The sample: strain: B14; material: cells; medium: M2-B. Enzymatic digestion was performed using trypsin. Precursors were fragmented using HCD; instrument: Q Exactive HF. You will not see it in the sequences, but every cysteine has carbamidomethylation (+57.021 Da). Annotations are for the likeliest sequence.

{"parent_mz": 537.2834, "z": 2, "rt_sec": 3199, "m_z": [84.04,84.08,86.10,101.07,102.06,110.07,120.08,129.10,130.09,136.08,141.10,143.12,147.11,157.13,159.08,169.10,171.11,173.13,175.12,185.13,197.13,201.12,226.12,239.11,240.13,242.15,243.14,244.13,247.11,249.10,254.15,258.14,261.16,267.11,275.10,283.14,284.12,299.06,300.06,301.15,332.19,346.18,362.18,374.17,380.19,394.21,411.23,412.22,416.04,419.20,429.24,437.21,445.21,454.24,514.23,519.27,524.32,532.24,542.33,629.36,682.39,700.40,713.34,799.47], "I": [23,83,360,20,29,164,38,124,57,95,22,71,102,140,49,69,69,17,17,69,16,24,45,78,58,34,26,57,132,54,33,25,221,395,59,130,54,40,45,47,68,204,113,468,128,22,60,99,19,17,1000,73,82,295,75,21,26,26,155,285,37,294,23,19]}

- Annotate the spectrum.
  a1 = 84.04, imm. K-NH3 = 84.08, imm. L/I = 86.10, imm. Q = 101.07, y1-H2O = 129.10, y1-NH3 = 130.09, imm. Y = 136.08, int(PA-CO) = 141.10, int(VA-CO) = 143.12, y1 = 147.11, int(AS) = 159.08, int(PA) = 169.10, int(VA) = 171.11, int(SL-CO) = 173.13, int(SL) = 201.12, int(VAS-H2O) = 240.13, y2-H2O = 243.14, y2-NH3 = 244.13, a2 = 247.11, int(VAS) = 258.14, y2 = 261.16, b2 = 275.10, int(PAN) = 283.14, y3 = 332.19, a3 = 346.18, b3 = 374.17, y4-H2O = 411.23, y4-NH3 = 412.22, y4 = 429.24, b4 = 445.21, b5-H2O = 514.23, b5 = 532.24, y5 = 542.33, y6 = 629.36, y7-H2O = 682.39, y7 = 700.40, y8 = 799.47

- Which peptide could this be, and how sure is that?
  (-17.03)-QYVASLPANK
How sure: 0.99

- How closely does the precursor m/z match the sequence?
  Against the calculated m/z of 537.2849, the error is -2.9 ppm.

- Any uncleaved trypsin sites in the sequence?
  None present.